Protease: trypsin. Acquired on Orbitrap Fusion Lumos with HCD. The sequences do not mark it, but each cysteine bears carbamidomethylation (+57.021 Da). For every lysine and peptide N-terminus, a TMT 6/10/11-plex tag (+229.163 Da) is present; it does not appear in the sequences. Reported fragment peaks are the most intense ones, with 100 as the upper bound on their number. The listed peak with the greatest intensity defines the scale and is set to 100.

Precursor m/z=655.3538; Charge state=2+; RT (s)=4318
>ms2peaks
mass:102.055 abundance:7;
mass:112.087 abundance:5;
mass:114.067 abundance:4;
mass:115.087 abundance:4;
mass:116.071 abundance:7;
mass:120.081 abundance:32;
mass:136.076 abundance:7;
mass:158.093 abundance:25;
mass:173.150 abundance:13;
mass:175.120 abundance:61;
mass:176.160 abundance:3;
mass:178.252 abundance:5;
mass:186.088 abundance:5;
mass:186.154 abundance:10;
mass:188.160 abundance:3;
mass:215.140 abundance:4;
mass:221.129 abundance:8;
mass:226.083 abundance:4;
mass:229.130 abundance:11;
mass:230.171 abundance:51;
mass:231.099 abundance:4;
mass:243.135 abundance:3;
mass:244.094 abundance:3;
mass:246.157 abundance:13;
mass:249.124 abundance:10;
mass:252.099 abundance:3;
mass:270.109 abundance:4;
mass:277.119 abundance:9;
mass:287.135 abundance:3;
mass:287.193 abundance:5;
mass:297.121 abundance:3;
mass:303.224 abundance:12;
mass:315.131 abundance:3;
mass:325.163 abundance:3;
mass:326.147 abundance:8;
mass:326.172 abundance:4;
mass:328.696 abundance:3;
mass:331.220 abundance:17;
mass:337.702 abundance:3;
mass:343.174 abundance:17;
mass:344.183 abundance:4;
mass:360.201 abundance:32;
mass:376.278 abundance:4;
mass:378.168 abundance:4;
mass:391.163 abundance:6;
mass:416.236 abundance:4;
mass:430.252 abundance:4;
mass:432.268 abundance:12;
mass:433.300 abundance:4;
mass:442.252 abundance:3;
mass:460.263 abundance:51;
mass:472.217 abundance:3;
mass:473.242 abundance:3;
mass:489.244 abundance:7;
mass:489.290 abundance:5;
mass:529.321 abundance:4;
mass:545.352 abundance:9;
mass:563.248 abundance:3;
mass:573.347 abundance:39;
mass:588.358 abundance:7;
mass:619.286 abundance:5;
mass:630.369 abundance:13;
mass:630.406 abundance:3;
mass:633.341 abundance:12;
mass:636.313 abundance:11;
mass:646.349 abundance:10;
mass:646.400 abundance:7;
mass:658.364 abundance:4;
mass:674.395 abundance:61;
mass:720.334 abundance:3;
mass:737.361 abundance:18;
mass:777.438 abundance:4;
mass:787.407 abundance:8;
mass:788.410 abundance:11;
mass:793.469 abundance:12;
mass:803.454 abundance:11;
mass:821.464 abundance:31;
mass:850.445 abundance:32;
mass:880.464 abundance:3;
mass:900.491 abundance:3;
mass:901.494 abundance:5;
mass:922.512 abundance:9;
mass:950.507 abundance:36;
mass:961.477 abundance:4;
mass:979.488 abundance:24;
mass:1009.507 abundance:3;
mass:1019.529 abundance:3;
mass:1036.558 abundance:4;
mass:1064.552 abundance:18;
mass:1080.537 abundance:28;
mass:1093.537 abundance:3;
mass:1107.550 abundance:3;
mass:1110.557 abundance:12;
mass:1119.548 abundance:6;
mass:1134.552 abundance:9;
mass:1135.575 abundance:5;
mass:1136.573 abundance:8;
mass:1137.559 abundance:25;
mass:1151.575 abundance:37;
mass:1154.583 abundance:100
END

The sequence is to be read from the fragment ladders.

The precursor m/z of 655.3538 at charge 2+ translates to a neutral mass of 1308.693 Da.

y ions: C-terminus first, starting mass water plus a proton (19.018):
y1 175.120: +156.102 = R
y2 246.157: +71.037 = A
y3 360.201: +114.044 = N
y4 489.244: +129.043 = E
y5 636.313: +147.069 = F
y6 737.361: +101.048 = T
y7 850.445: +113.084 = L/I
y8 979.488: +129.043 = E
Remainder from the last y ion to MH+: 330.21 = T with the terminal +229.16

b-ion ladder, read starting at the N-terminus, from a single proton (1.007):
b1 331.220: +330.213 = T with the terminal +229.16
b2 460.263: +129.043 = E
b3 573.347: +113.084 = L/I
b4 674.395: +101.048 = T
b5 821.464: +147.069 = F
b6 950.507: +129.043 = E
b7 1064.552: +114.045 = N
Mass difference, last b ion to MH+ minus H2O: 227.14 = perhaps A + R, or L/I + N, or Q + V (order unknown)

Answer: the peptide is TELTFENAR, with calculated mass 1308.688 Da. Note that the steps do not separate L from I.

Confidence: 0.99
Fragment ions:
102.055	immonium E
112.087	immonium R-NH3
120.081	immonium F
158.093	y1-NH3
175.120	y1
186.088	NA internal
215.140	LT internal
221.129	TF-CO internal
226.083	EN-H2O internal
229.130	y2-NH3
230.171	tag ion
243.135	EL internal
244.094	EN internal
246.157	y2
249.124	TF internal
277.119	FE internal
297.121	ENA-H2O internal
303.224	a1
315.131	ENA internal
326.172	ELT-H2O internal
331.220	b1
343.174	y3-NH3
344.183	ELT internal
360.201	y3
378.168	TFE internal
391.163	FEN internal
432.268	a2
442.252	b2-H2O
460.263	b2
472.217	y4-NH3
489.244	y4
545.352	a3
573.347	b3
619.286	y5-NH3
636.313	y5
646.349	parent-H2O++
646.400	a4
674.395	b4
720.334	y6-NH3
737.361	y6
793.469	a5
803.454	b5-H2O
821.464	b5
850.445	y7
922.512	a6
950.507	b6
961.477	y8-H2O
979.488	y8
1036.558	a7
1064.552	b7